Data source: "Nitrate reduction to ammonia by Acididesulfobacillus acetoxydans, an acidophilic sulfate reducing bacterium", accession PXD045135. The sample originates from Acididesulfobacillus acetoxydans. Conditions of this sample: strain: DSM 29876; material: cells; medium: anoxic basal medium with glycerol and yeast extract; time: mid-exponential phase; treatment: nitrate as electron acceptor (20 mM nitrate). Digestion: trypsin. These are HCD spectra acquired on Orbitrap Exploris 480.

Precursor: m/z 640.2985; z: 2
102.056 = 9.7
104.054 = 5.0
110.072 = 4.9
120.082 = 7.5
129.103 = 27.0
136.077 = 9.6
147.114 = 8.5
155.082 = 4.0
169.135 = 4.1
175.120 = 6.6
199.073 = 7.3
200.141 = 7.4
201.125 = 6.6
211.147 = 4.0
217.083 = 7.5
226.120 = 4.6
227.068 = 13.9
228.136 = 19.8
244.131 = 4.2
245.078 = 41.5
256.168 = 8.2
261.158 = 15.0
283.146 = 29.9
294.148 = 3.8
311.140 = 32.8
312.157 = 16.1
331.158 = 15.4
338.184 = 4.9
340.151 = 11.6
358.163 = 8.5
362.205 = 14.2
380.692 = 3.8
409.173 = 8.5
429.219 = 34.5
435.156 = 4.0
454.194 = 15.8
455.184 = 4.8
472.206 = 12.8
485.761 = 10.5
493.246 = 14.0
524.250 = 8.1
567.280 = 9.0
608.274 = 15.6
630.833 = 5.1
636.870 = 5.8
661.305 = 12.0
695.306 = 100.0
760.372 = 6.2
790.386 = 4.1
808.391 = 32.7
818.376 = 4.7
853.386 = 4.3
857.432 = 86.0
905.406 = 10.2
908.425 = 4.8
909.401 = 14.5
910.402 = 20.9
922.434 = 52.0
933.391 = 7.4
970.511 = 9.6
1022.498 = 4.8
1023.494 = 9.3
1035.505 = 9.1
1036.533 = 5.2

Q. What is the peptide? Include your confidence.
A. EDINISDMTNK (confidence 99%)

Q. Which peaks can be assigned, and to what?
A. 102.056 a1, 104.054 imm M, 129.103 y1-H2O, 147.114 y1, 200.141 internal IN-CO, 201.125 internal IS, 217.083 a2, 227.068 b2-H2O, 228.136 internal IN, 244.131 y2-NH3, 245.078 b2, 261.158 y2, 340.151 b3-H2O, 358.163 b3, 362.205 y3, 435.156 internal SDMT, 454.194 b4-H2O, 455.184 b4-NH3, 472.206 b4, 493.246 y4, 567.280 b5-H2O, 608.274 y5, 695.306 y6, 790.386 y7-H2O, 808.391 y7, 905.406 y8-NH3, 922.434 y8
Probable co-eluting peptide: YFIPVHGEYR [z=2] - 175.120 y1, 311.140 b2, 338.184 y2, 524.250 y4, 661.305 y5, 760.372 y6, 857.432 y7, 970.511 y8